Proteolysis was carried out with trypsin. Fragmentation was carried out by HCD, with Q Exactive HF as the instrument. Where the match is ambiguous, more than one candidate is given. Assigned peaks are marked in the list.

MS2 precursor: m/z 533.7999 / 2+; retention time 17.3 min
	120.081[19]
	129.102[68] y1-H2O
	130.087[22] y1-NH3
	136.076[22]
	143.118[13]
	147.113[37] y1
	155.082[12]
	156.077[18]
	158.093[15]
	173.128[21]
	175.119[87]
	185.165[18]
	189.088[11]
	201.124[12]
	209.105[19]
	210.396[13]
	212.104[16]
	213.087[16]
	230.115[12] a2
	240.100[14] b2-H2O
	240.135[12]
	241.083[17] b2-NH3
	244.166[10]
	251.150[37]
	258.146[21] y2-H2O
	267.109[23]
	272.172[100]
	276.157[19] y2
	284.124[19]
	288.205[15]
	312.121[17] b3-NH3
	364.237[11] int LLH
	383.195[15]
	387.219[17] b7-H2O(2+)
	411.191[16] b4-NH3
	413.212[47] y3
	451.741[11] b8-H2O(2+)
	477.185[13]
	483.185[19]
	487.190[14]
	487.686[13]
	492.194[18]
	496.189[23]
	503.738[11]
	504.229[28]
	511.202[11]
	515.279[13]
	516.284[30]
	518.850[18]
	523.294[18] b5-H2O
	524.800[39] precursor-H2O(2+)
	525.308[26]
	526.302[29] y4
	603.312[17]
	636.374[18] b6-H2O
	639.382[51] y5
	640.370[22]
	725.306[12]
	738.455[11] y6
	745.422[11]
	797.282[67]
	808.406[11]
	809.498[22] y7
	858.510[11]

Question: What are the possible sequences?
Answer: QEAVLLHEK (almost certain)

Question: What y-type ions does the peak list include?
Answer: y1, y2, y3, y4, y5, y6 and y7.

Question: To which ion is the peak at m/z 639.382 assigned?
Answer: Identity of m/z 639.382: y5 - the last 5 residues (LLHEK), charge 1+.